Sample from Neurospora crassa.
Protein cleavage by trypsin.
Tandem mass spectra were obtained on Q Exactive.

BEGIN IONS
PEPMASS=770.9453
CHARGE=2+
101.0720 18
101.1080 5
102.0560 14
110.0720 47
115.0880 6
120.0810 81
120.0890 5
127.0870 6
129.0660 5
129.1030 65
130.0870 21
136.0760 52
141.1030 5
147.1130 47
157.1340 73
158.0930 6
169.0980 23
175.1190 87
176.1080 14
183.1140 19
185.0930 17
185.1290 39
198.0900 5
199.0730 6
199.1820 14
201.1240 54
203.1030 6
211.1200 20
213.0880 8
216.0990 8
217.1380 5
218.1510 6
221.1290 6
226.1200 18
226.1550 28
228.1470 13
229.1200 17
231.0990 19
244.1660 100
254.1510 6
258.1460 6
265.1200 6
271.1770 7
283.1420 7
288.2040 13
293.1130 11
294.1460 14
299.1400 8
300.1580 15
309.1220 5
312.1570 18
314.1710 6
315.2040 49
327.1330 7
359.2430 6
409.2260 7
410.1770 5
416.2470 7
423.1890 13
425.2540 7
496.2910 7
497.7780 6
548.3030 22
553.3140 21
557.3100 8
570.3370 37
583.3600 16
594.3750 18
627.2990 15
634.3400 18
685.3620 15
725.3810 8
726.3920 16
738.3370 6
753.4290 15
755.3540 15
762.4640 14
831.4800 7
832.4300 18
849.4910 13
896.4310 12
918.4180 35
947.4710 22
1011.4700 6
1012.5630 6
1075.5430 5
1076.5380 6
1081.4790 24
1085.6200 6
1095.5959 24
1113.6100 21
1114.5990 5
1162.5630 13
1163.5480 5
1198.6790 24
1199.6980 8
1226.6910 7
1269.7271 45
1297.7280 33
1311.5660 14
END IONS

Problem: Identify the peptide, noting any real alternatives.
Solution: ARPVGLPASYTIAPK - 0.99

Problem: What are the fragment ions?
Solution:
m/z 147.1130: y(1)+ +K
m/z 244.1660: y(2)+ +P
m/z 315.2040: y(3)+ +A
m/z 228.1470: b(2)+ +AR
m/z 594.3750: b(6)+
m/z 762.4640: b(8)+ +PA
m/z 849.4910: b(9)+ +S
m/z 425.2540: b(9)++
m/z 1012.5630: b(10)+ +Y
m/z 1113.6100: b(11)+ +T
m/z 557.3100: b(11)++
m/z 1226.6910: b(12)+ +I
m/z 1297.7280: b(13)+ +A
m/z 129.1030: y(1)-H2O+
m/z 130.0870: y(1)-NH3+
m/z 226.1550: y(2)-H2O+
m/z 1198.6790: y(12)-H2O+
m/z 211.1200: b(2)-NH3+
m/z 831.4800: b(9)-H2O+
m/z 416.2470: b(9)-H2O++
m/z 497.7780: b(10)-H2O++
m/z 1095.5959: b(11)-H2O+
m/z 548.3030: b(11)-H2O++
m/z 1085.6200: a(11)+
m/z 254.1510: int PVG
m/z 423.1890: int ASYT
m/z 101.1080: K immonium
m/z 136.0760: Y immonium

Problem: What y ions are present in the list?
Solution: y1, y2 and y3.